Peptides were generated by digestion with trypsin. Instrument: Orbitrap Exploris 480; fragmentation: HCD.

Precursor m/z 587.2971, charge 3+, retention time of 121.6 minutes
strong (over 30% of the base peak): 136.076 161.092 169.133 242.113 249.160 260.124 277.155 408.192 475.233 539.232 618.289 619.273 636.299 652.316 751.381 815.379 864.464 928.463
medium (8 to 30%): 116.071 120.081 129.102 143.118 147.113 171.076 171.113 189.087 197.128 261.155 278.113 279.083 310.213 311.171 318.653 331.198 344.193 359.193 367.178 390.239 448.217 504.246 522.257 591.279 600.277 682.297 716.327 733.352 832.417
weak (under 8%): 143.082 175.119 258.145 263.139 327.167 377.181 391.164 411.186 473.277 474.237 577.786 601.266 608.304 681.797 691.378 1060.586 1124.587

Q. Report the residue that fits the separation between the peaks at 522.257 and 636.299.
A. It works out to 114.042, which fits asparagine (N) (residue mass 114.043).

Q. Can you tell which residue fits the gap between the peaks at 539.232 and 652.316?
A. gap=113.084; residue=leucine or isoleucine (L/I); residue mass=113.084

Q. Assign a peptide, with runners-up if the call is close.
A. TSAVYNPVIYIMM(+15.99)NK, confident, 98%

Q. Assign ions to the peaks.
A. 129.102: y1-H2O, 136.076: immonium Y, 143.118: internal AV-CO, 147.113: y1, 161.092: a2, 169.133: internal PV-CO, 171.076: b2-H2O, 171.113: internal AV, 189.087: b2, 197.128: internal PV, 242.113: b3-H2O, 249.160: internal IY-CO, 258.145: internal SAV, 260.124: b3, 261.155: y2, 263.139: internal VY, 277.155: internal IY, 278.113: internal YN, 279.083: internal MM(+15.99), 310.213: internal PVI, 311.171: internal NPV, 331.198: a4, 344.193: y3-CH4SO, 359.193: b4, 377.181: internal VYN, 390.239: internal IYI, 391.164: y3-NH3, 408.192: y3, 448.217: internal AVYN, 473.277: internal PVIY, 474.237: internal VYNP, 475.233: y4-CH4SO, 504.246: b5-H2O, 522.257: b5, 539.232: y4, 608.304: a6, 618.289: b6-H2O, 619.273: b6-NH3, 636.299: b6, 652.316: y5, 716.327: b7-NH3, 733.352: b7, 751.381: y6-CH4SO, 815.379: y6, 832.417: b8, 864.464: y7-CH4SO, 928.463: y7, 1060.586: y9-CH4SO, 1124.587: y9